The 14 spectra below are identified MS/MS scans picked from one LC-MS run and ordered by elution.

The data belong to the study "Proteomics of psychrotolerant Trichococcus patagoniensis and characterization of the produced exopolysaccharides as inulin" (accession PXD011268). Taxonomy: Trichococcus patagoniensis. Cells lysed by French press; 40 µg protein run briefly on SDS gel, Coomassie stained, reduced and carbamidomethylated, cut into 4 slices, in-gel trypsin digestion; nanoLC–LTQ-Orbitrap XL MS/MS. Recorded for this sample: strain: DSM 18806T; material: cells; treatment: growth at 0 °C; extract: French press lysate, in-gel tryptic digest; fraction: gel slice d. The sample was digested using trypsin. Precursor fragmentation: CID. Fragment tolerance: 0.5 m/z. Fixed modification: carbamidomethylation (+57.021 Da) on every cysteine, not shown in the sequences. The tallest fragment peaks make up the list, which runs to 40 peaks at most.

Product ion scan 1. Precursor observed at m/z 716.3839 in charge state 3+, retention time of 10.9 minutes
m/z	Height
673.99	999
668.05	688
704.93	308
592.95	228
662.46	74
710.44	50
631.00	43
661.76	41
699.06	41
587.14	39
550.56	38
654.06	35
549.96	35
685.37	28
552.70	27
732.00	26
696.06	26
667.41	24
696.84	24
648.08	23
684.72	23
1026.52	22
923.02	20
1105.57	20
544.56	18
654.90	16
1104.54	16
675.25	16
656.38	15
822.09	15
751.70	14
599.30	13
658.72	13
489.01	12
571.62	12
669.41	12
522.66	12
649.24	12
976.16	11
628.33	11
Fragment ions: y6 685.37 | y10^2 552.70 | y15^3 592.95 | b12^2 732.00 | b16^2 923.02 | b17^3 668.05 | b8-NH3 1026.52 | precursor-H2O^3 710.44
Best match: ELERRPYVPGQHGPNNRK
Reliability: 90%
Modified residues: none | Monoisotopic mass: 2146.1144 Da | Precursor neutral mass: 2146.130 Da

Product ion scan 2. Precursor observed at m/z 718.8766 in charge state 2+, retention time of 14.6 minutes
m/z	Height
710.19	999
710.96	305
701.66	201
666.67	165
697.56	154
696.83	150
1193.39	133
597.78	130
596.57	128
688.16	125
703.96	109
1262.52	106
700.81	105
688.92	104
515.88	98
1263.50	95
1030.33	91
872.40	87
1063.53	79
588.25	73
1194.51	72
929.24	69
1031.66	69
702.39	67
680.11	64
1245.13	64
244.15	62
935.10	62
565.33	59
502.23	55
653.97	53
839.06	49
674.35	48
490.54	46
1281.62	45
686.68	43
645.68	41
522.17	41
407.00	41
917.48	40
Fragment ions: y4 502.23 | y5 688.16 | y7 872.40 | y8 929.24 | y9 1030.33 | y9^2 515.88 | y10 1193.39 | b2 244.15 | b3 407.00 | b5 565.33 | b8 935.10 | b9 1063.53 | b11 1262.52 | y10 iso1 1194.51 | b11 iso1 1263.50
Best match: SRYTGPSWKQAR
Reliability: 99%
Modified residues: none | Monoisotopic mass: 1435.7320 Da | Precursor neutral mass: 1435.739 Da

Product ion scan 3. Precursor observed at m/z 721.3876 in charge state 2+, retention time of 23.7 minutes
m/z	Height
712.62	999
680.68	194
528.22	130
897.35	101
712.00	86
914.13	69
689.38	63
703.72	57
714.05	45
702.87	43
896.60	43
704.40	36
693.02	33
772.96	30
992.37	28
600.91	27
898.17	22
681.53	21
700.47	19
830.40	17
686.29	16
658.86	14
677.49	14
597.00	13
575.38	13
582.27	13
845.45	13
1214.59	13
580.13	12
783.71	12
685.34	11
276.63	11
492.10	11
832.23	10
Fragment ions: y5 528.22 | y9 992.37 | y11^2 600.91 | b8 914.13 | b8-NH3 897.35 | precursor-H2O^2 712.62 | b8-NH3 iso1 898.17
Best match: QLAHM(+15.99)GFIPGVQK
Reliability: 90%
Modified residues: oxidation on M5 | Monoisotopic mass: 1440.7548 Da | Precursor neutral mass: 1440.761 Da

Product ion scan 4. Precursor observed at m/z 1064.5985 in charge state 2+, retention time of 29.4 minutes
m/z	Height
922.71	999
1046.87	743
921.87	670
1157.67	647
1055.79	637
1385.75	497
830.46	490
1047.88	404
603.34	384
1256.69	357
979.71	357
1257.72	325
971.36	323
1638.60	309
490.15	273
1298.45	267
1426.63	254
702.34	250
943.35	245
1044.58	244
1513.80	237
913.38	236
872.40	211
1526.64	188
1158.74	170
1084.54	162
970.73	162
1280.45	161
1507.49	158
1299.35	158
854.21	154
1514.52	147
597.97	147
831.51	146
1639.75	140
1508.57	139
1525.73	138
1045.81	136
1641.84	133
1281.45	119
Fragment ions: y5 490.15 | y6 603.34 | y7 702.34 | y8 830.46 | y9 943.35 | y10 1044.58 | y11 1157.67 | y12 1256.69 | y13 1385.75 | y14 1513.80 | y16 1641.84 | y18^2 921.87 | y19^2 979.71 | b9 872.40 | b10 971.36 | b11 1084.54 | b14 1426.63 | b15 1525.73 | b9-H2O 854.21 | precursor-H2O^2 1055.79 | y8 iso1 831.51 | y11 iso1 1158.74 | y12 iso1 1257.72
Best match: VADNSGAKEVLTIKVLGGSNR
Reliability: 99%
Modified residues: none | Monoisotopic mass: 2127.1648 Da | Precursor neutral mass: 2127.182 Da

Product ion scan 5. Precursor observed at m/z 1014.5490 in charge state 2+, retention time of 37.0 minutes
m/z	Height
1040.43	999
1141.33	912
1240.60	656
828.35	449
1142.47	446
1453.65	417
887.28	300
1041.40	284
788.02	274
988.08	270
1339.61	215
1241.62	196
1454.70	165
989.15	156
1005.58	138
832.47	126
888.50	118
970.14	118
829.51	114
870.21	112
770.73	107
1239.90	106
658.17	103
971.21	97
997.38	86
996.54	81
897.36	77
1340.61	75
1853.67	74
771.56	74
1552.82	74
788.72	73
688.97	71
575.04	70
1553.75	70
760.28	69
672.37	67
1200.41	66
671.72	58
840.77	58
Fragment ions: y5 658.17 | y7 828.35 | y9 1040.43 | y10 1141.33 | y11 1240.60 | y12 1339.61 | y13 1453.65 | y14 1552.82 | y15^2 840.77 | y16^2 897.36 | b5 575.04 | b7 788.02 | b8 887.28 | b11 1200.41 | b17 1853.67 | b6-NH3 672.37 | b8-NH3 870.21 | a7 760.28 | precursor-H2O^2 1005.58 | y7 iso1 829.51 | y9 iso1 1041.40 | y10 iso1 1142.47 | y11 iso1 1241.62 | y12 iso1 1340.61 | y13 iso1 1454.70 | y14 iso1 1553.75
Best match: AYLQVNVVTPDGIAFQHR
Reliability: 99%
Modified residues: none | Monoisotopic mass: 2027.0589 Da | Precursor neutral mass: 2027.083 Da

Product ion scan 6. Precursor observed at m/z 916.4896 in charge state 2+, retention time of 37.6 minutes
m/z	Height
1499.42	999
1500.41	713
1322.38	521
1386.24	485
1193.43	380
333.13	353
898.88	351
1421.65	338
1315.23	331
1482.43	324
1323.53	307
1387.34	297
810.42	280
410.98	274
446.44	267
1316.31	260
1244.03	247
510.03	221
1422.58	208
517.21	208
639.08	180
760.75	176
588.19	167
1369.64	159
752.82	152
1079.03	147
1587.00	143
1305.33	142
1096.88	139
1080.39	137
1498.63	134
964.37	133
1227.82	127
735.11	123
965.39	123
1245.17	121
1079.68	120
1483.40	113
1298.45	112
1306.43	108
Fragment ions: y3 333.13 | y5 517.21 | y6 588.19 | y9 964.37 | y11 1193.43 | y12 1322.38 | y13 1421.65 | y14^2 760.75 | y15^2 810.42 | b4 410.98 | b5 510.03 | b6 639.08 | b12 1315.23 | b13 1386.24 | b14 1499.42 | y12-NH3 1305.33 | b10-NH3 1080.39 | b12-NH3 1298.45 | y7 or b7-H2O 735.11 | y12-NH3 iso1 1306.43 | b12 iso1 1316.31 | y12 iso1 1323.53 | b13 iso1 1387.34 | y13 iso1 1422.58 | b14 iso1 1500.41
Best match: VLVVVENDNDFAALSAR
Reliability: 99%
Modified residues: none | Monoisotopic mass: 1830.9476 Da | Precursor neutral mass: 1830.965 Da

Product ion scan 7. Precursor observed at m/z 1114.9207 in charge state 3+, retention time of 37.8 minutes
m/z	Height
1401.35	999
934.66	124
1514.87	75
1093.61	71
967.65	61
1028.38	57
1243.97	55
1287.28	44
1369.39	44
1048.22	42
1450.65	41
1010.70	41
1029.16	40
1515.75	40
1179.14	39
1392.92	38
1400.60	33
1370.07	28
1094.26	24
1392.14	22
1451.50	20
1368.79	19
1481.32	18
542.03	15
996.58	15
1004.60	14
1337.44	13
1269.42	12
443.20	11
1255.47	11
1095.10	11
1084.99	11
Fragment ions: y12 1337.44 | y19^2 1028.38 | y22^2 1179.14 | y23^2 1243.97 | y26^2 1401.35 | y26^3 934.66 | y29^3 1048.22 | b5 542.03 | b12 1287.28 | y26-H2O^2 1392.14
Best match: SLIEVPMSESTIPHKVIGSFCGGNVM(+15.99)LKPAK
Reliability: 90%
Modified residues: oxidation on M26 | Monoisotopic mass: 3341.7186 Da | Precursor neutral mass: 3341.740 Da

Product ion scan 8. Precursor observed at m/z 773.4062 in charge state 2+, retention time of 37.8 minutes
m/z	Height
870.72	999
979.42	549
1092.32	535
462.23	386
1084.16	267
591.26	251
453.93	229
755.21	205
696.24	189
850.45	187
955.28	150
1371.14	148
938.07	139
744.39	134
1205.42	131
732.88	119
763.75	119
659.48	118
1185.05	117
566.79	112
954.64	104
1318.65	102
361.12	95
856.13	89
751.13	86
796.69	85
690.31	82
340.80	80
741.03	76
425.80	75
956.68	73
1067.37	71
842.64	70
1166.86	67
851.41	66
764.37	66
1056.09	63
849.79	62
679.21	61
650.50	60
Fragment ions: y3 361.12 | y4 462.23 | y5 591.26 | y6 690.31 | y7 850.45 | y7^2 425.80 | y8 979.42 | y9 1092.32 | y10 1205.42 | y11 1318.65 | b3 340.80 | b4 453.93 | b6 696.24 | b7 856.13 | b8 955.28 | b6-NH3 679.21 | b9-NH3 1067.37 | precursor-H2O^2 764.37 | y7 iso1 851.41
Best match: LNIILECVETGER
Reliability: 99%
Modified residues: only the fixed ones | Monoisotopic mass: 1544.7868 Da | Precursor neutral mass: 1544.798 Da

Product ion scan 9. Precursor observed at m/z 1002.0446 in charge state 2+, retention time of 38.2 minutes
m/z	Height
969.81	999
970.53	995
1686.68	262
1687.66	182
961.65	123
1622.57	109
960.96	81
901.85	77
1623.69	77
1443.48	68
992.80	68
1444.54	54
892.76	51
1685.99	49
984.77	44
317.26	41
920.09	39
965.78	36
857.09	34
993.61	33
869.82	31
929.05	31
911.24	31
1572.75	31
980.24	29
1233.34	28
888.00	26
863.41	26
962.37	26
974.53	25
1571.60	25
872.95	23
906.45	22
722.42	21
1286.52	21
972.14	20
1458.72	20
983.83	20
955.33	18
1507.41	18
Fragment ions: y11 1233.34 | y13 1443.48 | y13^2 722.42 | y17^2 901.85 | b12 1286.52 | b14 1458.72 | b15 1571.60 | b16 1686.68 | b18^2 929.05 | y9-NH3 955.33 | precursor-H2O^2 992.80 | y13 iso1 1444.54 | b16 iso1 1687.66
Best match: SLGSNTPINM(+15.99)VRATIDGLK
Reliability: 99%
Modified residues: oxidation on M10 | Monoisotopic mass: 2002.0517 Da | Precursor neutral mass: 2002.075 Da

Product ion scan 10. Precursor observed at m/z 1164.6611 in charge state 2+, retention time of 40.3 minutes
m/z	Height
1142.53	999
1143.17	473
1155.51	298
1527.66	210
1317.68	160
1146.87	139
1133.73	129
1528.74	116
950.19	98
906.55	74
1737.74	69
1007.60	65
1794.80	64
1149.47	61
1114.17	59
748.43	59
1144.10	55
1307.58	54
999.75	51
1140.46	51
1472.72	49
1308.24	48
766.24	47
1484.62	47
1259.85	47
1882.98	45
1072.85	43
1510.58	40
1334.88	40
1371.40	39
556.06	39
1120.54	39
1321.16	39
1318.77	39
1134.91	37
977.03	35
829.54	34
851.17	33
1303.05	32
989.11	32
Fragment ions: y8 1007.60 | y11 1334.88 | y14^2 829.54 | y16^2 906.55 | y17^2 950.19 | y18^2 999.75 | y21^2 1114.17 | y11-NH3 1317.68 | y13-NH3 1527.66 | b9-H2O 766.24 | precursor-H2O^2 1155.51 | y11-NH3 iso1 1318.77 | y13-NH3 iso1 1528.74
Best match: TGATVSGPIPLPTERSLYTVIR
Reliability: 90%
Modified residues: none | Monoisotopic mass: 2327.2849 Da | Precursor neutral mass: 2327.308 Da

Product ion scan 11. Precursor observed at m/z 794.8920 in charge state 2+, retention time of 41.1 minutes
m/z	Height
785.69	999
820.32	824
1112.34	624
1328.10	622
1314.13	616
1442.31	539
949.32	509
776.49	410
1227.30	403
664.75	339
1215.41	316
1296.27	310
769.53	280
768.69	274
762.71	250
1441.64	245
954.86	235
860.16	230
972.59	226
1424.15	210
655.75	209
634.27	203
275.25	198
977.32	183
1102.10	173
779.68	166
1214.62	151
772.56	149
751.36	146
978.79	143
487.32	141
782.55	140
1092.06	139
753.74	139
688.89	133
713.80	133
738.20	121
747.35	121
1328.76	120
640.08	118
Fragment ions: y2 275.25 | y4 487.32 | y5 634.27 | y6 820.32 | y7 949.32 | y8 1112.34 | y9 1227.30 | y10^2 664.75 | y11^2 738.20 | b5 640.08 | b8 1102.10 | b9 1215.41 | b11 1442.31 | y10-H2O^2 655.75 | b6-H2O 751.36 | precursor-H2O^2 785.69
Best match: LFTDYEWM(+15.99)LVQK
Reliability: 99%
Modified residues: oxidation on M8 | Monoisotopic mass: 1587.7643 Da | Precursor neutral mass: 1587.769 Da

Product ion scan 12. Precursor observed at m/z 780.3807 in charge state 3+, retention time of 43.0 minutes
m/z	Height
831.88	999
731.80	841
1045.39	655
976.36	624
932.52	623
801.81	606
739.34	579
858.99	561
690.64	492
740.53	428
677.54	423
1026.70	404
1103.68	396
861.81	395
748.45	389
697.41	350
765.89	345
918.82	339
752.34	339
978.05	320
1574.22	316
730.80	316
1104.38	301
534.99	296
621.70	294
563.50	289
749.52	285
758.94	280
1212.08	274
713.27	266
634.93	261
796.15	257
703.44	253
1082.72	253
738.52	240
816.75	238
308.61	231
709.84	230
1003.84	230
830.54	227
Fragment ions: y5 677.54 | y6 748.45 | y7 861.81 | y8 932.52 | y14^2 801.81 | y18^2 1045.39 | y18^3 697.41 | b15^2 831.88 | b18^2 1026.70
Best match: SYEDELTVARENALAEMEIR
Reliability: 90%
Modified residues: none | Monoisotopic mass: 2338.1111 Da | Precursor neutral mass: 2338.120 Da

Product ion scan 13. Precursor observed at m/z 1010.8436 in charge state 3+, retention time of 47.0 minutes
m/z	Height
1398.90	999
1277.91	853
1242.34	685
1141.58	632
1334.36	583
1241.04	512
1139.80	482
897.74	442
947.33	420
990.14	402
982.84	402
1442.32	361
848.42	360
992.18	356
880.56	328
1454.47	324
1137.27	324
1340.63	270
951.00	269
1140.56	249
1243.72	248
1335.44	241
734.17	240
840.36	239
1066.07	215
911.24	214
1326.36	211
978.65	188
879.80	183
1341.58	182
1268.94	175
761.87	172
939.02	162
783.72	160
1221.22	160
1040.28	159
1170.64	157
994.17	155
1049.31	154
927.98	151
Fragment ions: y9 1066.07 | y10 1137.27 | b14^2 848.42 | b15^2 897.74 | b16^2 947.33 | b17^2 982.84 | b18^2 1040.28 | b20^2 1170.64 | b21^2 1221.22 | b22^2 1277.91 | b23^2 1334.36 | b24^2 1398.90 | b25^2 1442.32 | y9-NH3 1049.31 | b22-H2O^2 1268.94 | b13^2 or y14^2 783.72
Best match: NYDNQQGQRVYVTEVVADNFTLLESK
Reliability: 90%
Modified residues: none | Monoisotopic mass: 3029.4730 Da | Precursor neutral mass: 3029.509 Da

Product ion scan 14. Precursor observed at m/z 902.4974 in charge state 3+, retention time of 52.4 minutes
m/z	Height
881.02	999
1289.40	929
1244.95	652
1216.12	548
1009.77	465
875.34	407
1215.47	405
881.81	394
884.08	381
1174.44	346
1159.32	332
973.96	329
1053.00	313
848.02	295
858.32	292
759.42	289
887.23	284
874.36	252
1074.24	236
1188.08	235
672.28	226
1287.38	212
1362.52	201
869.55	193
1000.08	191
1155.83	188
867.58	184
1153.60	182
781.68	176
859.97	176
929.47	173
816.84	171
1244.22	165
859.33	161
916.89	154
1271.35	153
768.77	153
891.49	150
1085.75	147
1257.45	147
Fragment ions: y7 672.28 | y9 929.47 | y17^2 816.84 | y18^2 874.36 | y20^2 973.96 | y21^2 1009.77 | y24^2 1159.32 | y25^2 1216.12 | y26^2 1289.40 | y26^3 859.97 | b8 858.32 | b10 1074.24 | b13 1287.38 | b21^2 1053.00 | b24^2 1188.08 | b25^2 1244.95 | b15-H2O^2 or b7 759.42 | b23^3 or b15^2 768.77 | b8 iso1 859.33
Best match: KM(+15.99)LADLAVTDAAAFTAVAEQAKAALAK
Reliability: 99%
Modified residues: oxidation on M2 | Monoisotopic mass: 2704.4470 Da | Precursor neutral mass: 2704.470 Da